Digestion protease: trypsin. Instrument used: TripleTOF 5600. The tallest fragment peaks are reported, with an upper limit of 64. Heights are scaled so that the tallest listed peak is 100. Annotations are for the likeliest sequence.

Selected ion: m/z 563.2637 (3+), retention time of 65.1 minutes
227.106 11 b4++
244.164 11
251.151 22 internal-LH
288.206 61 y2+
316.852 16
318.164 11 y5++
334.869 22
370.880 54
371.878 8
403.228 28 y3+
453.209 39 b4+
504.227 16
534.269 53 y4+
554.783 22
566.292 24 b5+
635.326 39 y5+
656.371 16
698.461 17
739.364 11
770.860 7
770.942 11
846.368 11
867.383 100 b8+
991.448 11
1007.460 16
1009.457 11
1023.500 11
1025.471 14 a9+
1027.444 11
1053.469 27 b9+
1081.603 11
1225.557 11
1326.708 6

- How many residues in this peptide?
  It has 14 residues.

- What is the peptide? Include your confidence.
  DSLHIEGDWTMDIR
Confidence in the match: 99%

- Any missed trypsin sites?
  It has none.

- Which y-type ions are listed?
  y2, y3, y4 and y5.